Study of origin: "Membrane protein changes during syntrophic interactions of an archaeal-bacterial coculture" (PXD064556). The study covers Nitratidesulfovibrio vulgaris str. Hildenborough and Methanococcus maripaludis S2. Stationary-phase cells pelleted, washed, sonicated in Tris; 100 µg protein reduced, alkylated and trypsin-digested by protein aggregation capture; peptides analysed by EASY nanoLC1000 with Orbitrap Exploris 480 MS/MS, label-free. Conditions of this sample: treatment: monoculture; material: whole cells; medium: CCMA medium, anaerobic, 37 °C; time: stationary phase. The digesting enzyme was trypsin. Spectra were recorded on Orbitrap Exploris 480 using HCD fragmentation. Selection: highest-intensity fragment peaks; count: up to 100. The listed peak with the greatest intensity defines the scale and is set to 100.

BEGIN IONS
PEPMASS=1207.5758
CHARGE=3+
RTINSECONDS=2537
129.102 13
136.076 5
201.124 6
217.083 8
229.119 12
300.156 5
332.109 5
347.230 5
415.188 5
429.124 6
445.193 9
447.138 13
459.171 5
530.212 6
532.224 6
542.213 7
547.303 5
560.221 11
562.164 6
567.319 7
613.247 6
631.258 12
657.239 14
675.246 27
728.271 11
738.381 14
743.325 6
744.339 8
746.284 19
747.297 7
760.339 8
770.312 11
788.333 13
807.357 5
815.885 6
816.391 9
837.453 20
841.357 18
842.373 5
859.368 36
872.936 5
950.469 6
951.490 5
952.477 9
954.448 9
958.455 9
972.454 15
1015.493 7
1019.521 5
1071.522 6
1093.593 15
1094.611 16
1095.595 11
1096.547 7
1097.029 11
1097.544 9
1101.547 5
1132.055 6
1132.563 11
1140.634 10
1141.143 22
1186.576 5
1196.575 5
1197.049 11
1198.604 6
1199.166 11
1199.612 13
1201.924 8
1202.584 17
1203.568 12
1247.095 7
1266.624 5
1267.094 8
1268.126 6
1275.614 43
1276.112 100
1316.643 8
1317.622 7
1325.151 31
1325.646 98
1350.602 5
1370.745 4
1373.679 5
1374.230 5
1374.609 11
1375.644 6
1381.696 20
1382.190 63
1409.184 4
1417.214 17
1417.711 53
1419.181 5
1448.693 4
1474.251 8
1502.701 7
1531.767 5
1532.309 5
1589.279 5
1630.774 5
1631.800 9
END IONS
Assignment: LDTDDDLAIVGTEAYEGVIKQGDSYDVGNGYTVK (0.99)
Modified residues: none
Precursor error: +0.1 ppm
Matched intensity: 62%
Backbone bonds with an ion: 22 of 33
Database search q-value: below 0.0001
Protein match: S-layer protein (slp, Q6M088)
Protein positions: 263-296
Organism: Methanococcus maripaludis
Neutral mass: 3619.706 Da
Annotated peaks:
ion	m/z
y(3)	347.230
y(5)	567.319
y(7)	738.381
y(8)	837.453
y(9)	952.477
y(11)	1202.584
y(13)	1374.609
y(14)	1502.701
y(15)	1630.774
y(15)²⁺	815.885
y(18)²⁺	950.469
y(20)²⁺	1096.547
y(21)²⁺	1132.055
y(22)²⁺	1196.575
y(23)²⁺	1247.095
y(24)²⁺	1275.614
y(25)²⁺	1325.151
y(26)²⁺	1381.696
y(27)²⁺	1417.214
b(2)	229.119
b(4)	445.193
b(5)	560.221
b(6)	675.246
b(7)	788.333
b(8)	859.368
b(9)	972.454
b(10)	1071.522
y(1)-H2O	129.102
y(10)-H2O	1097.544
y(14)-NH3²⁺	743.325
y(24)-NH3²⁺	1267.094
y(25)-NH3²⁺	1316.643
b(5)-H2O	542.213
b(6)-H2O	657.239
b(7)-H2O	770.312
b(8)-H2O	841.357
b(9)-H2O	954.448
a(2)	201.124
a(5)	532.224
a(7)	760.339
p-NH3³⁺	1201.924
internal DLA	300.156
internal DTD	332.109
internal DTDD	447.138
internal DDDL	459.171
Imm-Y	136.076
y(15)²⁺ M+1	816.391
y(21)²⁺ M+1	1132.563
y(24)²⁺ M+1	1276.112
y(26)²⁺ M+1	1382.190
y(27)²⁺ M+1	1417.711